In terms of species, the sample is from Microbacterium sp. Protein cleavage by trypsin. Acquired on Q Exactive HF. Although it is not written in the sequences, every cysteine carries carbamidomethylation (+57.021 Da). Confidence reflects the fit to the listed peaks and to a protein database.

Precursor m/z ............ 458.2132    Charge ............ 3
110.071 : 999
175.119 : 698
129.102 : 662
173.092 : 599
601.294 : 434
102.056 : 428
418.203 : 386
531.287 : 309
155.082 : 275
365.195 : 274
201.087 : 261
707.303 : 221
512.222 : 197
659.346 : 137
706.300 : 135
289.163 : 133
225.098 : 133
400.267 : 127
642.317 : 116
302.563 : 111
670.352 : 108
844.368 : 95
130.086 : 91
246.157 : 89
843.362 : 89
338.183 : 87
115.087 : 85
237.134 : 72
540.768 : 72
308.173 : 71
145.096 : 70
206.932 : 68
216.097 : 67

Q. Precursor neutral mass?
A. The neutral mass is 1371.618 Da, from (m/z − 1.00728) × 3.

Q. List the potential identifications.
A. HGLGM(+15.99)SDQIENR, 99%

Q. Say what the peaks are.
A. 110.071 -> imm(H), 175.119 -> y1, 102.056 -> imm(E), 418.203 -> y3, 531.287 -> y4, 365.195 -> b4, 512.222 -> b5, 659.346 -> y5, 289.163 -> y2, 642.317 -> y5-NH3, 844.368 -> y7-NH3, 308.173 -> b3